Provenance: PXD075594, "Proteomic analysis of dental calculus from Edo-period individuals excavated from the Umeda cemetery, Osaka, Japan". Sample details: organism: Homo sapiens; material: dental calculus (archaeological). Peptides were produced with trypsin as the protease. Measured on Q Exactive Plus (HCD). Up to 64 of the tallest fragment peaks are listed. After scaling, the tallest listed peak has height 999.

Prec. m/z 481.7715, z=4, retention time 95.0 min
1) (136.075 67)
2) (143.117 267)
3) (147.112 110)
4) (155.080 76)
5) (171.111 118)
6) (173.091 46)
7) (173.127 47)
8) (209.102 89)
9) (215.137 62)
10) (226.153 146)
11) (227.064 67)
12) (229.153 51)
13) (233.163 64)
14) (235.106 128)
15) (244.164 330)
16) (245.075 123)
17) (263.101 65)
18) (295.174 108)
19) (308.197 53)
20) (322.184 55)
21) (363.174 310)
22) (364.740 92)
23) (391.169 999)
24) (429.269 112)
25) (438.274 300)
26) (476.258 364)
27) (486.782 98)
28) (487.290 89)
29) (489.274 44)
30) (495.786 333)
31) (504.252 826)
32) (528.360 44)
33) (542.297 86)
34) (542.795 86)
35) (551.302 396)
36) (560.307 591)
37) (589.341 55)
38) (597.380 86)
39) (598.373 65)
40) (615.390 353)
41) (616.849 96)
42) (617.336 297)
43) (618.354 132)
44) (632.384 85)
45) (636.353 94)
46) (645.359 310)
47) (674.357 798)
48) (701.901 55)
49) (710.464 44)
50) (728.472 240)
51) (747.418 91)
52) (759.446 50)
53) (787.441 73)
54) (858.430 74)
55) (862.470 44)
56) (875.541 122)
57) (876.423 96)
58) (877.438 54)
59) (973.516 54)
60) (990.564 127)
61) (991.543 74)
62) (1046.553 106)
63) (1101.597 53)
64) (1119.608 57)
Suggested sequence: EAAHLLGLEDFLSRKPK
How sure: 0.99
Elemental formula: C87H142N24O25 | Monoisotopic mass: 1923.0578 Da | Precursor error: -0.5 ppm | Share of listed intensity explained: 77% | Backbone bonds with an ion: 11 of 16 | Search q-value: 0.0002 | Order not fixed by the main ion series: E1-L5, R14-K15
Peak identities:
1) (136.075 67) = ?
2) (143.117 267) = internal-LG-CO
3) (147.112 110) = y(1)
4) (155.080 76) = ?
5) (171.111 118) = internal-LG
6) (173.091 46) = a(2)
7) (173.127 47) = ?
8) (209.102 89) = internal-AH
9) (215.137 62) = ?
10) (226.153 146) = y(2)-H2O
11) (227.064 67) = internal-ED-H2O
12) (229.153 51) = ?
13) (233.163 64) = ?
14) (235.106 128) = internal-DF-CO
15) (244.164 330) = y(2)
16) (245.075 123) = internal-ED
17) (263.101 65) = internal-DF
18) (295.174 108) = ?
19) (308.197 53) = y(5)^2+
20) (322.184 55) = internal-AHL
21) (363.174 310) = ?
22) (364.740 92) = y(6)^2+
23) (391.169 999) = b(4)-H2O
24) (429.269 112) = y(7)-H2O^2+
25) (438.274 300) = y(7)^2+
26) (476.258 364) = ?
27) (486.782 98) = y(8)-H2O^2+
28) (487.290 89) = ?
29) (489.274 44) = ?
30) (495.786 333) = y(8)^2+
31) (504.252 826) = b(5)-H2O
32) (528.360 44) = y(4)
33) (542.297 86) = ?
34) (542.795 86) = ?
35) (551.302 396) = y(9)-H2O^2+
36) (560.307 591) = y(9)^2+
37) (589.341 55) = ?
38) (597.380 86) = y(5)-H2O
39) (598.373 65) = ?
40) (615.390 353) = y(5)
41) (616.849 96) = y(10)^2+
42) (617.336 297) = b(6)-H2O
43) (618.354 132) = ?
44) (632.384 85) = ?
45) (636.353 94) = y(11)-H2O^2+
46) (645.359 310) = y(11)^2+
47) (674.357 798) = b(7)-H2O
48) (701.901 55) = y(12)^2+
49) (710.464 44) = y(6)-H2O
50) (728.472 240) = y(6)
51) (747.418 91) = ?
52) (759.446 50) = ?
53) (787.441 73) = b(8)-H2O
54) (858.430 74) = ?
55) (862.470 44) = ?
56) (875.541 122) = y(7)
57) (876.423 96) = ?
58) (877.438 54) = ?
59) (973.516 54) = ?
60) (990.564 127) = y(8)
61) (991.543 74) = ?
62) (1046.553 106) = ?
63) (1101.597 53) = y(9)-H2O
64) (1119.608 57) = y(9)